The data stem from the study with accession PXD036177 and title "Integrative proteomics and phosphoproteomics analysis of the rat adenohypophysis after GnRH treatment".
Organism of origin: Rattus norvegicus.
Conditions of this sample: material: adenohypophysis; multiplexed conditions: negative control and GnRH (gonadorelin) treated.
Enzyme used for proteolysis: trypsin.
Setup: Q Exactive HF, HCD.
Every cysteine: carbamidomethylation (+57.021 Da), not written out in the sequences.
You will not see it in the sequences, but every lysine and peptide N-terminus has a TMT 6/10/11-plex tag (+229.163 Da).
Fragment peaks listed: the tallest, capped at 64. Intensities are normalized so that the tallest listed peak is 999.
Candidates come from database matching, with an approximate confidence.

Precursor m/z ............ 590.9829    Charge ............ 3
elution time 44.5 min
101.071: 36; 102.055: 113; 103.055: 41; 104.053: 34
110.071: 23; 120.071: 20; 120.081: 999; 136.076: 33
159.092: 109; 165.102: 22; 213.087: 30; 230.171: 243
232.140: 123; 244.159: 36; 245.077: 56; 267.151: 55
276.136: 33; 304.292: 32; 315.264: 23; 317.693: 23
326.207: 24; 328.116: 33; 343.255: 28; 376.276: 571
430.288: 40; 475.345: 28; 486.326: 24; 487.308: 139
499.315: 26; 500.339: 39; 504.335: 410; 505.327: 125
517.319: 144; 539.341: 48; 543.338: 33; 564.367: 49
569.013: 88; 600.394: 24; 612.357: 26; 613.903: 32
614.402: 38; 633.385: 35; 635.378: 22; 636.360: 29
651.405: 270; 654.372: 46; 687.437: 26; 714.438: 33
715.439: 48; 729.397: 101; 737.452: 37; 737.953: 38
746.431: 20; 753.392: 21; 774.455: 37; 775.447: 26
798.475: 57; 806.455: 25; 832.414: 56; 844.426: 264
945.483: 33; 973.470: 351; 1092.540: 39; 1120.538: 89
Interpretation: LSSPDDEFFQK (high, 99%)
Modified residues: only the fixed ones
Molecular formula: C75[13C]8H125N15[15N]2O25
Calculated monoisotopic mass: 1769.9242 Da
Error: +1.5 ppm
Explained intensity: 73%
From protein: Syntaxin-4 (Stx4, Q08850)
Residues the ladder does not order: P4-D5
Identified fragments:
101.071,Imm-Q
102.055,Imm-E
120.081,Imm-F
213.087,int. PD
230.171,cleaved tag
244.159,y2-NH3^2+
245.077,int. DE
276.136,int. FQ
315.264,a1
317.693,y3-NH3^2+
326.207,y3^2+
328.116,int. PDD
343.255,b1
376.276,y1
430.288,b2
486.326,y2-H2O
487.308,y2-NH3
504.335,y2
517.319,b3
651.405,y3
729.397,b5
798.475,y4
844.426,b6
973.470,b7
1092.540,a8
1120.538,b8